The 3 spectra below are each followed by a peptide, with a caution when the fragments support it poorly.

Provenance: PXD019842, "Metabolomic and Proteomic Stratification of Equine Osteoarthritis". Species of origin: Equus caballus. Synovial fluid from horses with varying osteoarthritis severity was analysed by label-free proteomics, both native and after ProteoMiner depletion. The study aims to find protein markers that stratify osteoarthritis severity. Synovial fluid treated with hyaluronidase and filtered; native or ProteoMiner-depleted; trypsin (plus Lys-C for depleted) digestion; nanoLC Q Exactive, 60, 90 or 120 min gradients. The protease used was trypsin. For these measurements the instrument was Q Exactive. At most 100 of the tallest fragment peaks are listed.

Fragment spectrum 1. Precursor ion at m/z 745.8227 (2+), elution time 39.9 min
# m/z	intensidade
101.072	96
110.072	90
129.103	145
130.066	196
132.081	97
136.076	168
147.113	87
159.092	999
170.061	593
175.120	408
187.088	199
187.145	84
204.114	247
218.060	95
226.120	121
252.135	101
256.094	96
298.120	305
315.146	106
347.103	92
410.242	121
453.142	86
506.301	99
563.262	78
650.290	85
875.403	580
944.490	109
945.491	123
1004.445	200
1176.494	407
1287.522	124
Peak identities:
| m/z | ion |
|---|---|
| 175.12 | y1 +R |
| 563.26 | y4 +SWD |
| 650.29 | y5 +S |
| 875.40 | y7 +PQ |
| 1004.45 | y8 +E |
| 1176.49 | y10 +GD |
| 315.15 | b2 +WQ |
| 1287.52 | y11-NH3 |
| 298.12 | b2-NH3 |
| 226.12 | int PQ |
| 101.07 | Imm-Q |
| 159.09 | Imm-W |
Peptide call: WQGDEPQSSWDR [99%]
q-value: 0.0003; From protein: Apolipoprotein A-I (APOA1, A0A9L0RR06); Protein's organism: Equus caballus; Neutral mass: 1489.631 Da; Order not fixed by the main ion series: W1-Q2, G3-D4, P6-Q7, S9-D11

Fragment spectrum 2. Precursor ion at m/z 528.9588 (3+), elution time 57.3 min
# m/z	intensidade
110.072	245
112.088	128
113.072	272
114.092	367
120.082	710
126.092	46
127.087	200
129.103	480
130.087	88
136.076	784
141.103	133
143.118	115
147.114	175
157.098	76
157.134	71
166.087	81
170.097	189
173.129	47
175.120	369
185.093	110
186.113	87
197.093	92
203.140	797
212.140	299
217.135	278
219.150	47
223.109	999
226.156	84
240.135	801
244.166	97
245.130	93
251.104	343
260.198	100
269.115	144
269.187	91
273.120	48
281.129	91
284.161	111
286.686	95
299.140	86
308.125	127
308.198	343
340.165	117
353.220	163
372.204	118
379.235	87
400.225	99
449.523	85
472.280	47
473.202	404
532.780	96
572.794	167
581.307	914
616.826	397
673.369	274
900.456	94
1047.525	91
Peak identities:
| m/z | ion |
|---|---|
| 175.12 | y1 +R |
| 286.69 | y4^2 +LRQ |
| 532.78 | y8^2 |
| 581.31 | y9^2 +P |
| 616.83 | y10^2 +A |
| 673.37 | y11^2 +L |
| 126.09 | b1 +(+26.02)-V |
| 240.14 | b2 +N |
| 353.22 | b3 +L |
| 900.46 | y7-NH3 |
| 1047.53 | y8-NH3 |
| 572.79 | y9-NH3^2 |
| 223.11 | b2-NH3 |
| 212.14 | a2 |
| 217.14 | int PF-CO |
| 245.13 | int PF |
| 112.09 | Imm-R-NH3 |
| 120.08 | Imm-F |
Peptide call: (+26.02)-VNLAPFSEELRQR [75%]
Neutral mass: 1583.855 Da

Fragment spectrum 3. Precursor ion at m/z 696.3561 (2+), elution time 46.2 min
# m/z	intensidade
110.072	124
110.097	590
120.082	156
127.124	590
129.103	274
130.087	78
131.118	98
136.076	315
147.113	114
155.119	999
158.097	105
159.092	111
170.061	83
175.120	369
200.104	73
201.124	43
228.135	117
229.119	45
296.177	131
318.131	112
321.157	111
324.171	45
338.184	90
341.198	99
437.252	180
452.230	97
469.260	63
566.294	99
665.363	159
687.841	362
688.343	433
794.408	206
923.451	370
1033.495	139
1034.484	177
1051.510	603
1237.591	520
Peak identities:
| m/z | ion |
|---|---|
| 175.12 | y1 +R |
| 338.18 | y2 +Y |
| 437.25 | y3 +V |
| 566.29 | y4 +E |
| 665.36 | y5 +V |
| 794.41 | y6 +E |
| 923.45 | y7 +E |
| 1051.51 | y8 +Q |
| 1237.59 | y9 +W |
| 155.12 | b1 +(+26.02)-K |
| 341.20 | b2 +W |
| 469.26 | b3 +Q |
| 321.16 | y2-NH3 |
| 1033.50 | y8-H2O |
| 1034.48 | y8-NH3 |
| 324.17 | b2-NH3 |
| 452.23 | b3-NH3 |
| 127.12 | a1 |
| 687.84 | precursor-NH3^2 |
| 201.12 | int EV-CO |
| 229.12 | int EV |
| 136.08 | Imm-Y |
| 159.09 | Imm-W |
| 688.34 | precursor-NH3^2 13C |
Peptide call: (+26.02)-KWQEEVEVYR [90%]
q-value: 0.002; From protein: Apolipoprotein A-I (APOA1, A0A9L0RR06); Protein's organism: Equus caballus; Neutral mass: 1390.698 Da; Order not fixed by the main ion series: none